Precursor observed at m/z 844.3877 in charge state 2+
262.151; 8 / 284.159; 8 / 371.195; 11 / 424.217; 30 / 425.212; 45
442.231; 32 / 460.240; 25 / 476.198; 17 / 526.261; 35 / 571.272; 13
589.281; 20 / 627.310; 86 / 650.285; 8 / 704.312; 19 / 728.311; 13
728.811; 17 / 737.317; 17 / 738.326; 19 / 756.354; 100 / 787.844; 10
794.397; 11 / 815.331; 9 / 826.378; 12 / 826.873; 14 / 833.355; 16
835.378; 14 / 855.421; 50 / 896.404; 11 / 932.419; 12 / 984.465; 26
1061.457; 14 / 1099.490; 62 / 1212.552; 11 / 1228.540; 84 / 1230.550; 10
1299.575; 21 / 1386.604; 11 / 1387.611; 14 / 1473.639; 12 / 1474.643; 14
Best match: LTSSAEDEVETTYSR
Conf.: high, 99%
Modified residues: none
Calculated mass: 1686.7584 Da
Backbone bonds with an ion: 13 of 14
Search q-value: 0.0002
Species: Homo sapiens
Precursor neutral mass: 1686.761 Da
Fragment matches:
262.151; 8 [y2] / 284.159; 8 [b3-H2O] / 371.195; 11 [b4-H2O] / 424.217; 30 [unknown] / 425.212; 45 [y3]
442.231; 32 [b5-H2O] / 460.240; 25 [b5] / 476.198; 17 [unknown] / 526.261; 35 [y4] / 571.272; 13 [b6-H2O]
589.281; 20 [b6] / 627.310; 86 [y5] / 650.285; 8 [y11^2] / 704.312; 19 [b7] / 728.311; 13 [y13-H2O^2]
728.811; 17 [y13-NH3^2] / 737.317; 17 [y13^2] / 738.326; 19 [unknown] / 756.354; 100 [y6] / 787.844; 10 [y14^2]
794.397; 11 [unknown] / 815.331; 9 [b8-H2O] / 826.378; 12 [unknown] / 826.873; 14 [unknown] / 833.355; 16 [b8]
835.378; 14 [parent-H2O^2] / 855.421; 50 [y7] / 896.404; 11 [unknown] / 932.419; 12 [b9] / 984.465; 26 [y8]
1061.457; 14 [b10] / 1099.490; 62 [y9] / 1212.552; 11 [unknown] / 1228.540; 84 [y10] / 1230.550; 10 [unknown]
1299.575; 21 [y11] / 1386.604; 11 [y12] / 1387.611; 14 [y12 iso1] / 1473.639; 12 [y13] / 1474.643; 14 [y13 iso1]

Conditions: Material from Homo sapiens was analysed. Conditions of this sample: strain: FreeStyle 293-F; material: cells; treatment: biotinylated GCGR agonist; dose: 1 µM; time: 10 min. Proteins were digested with trypsin.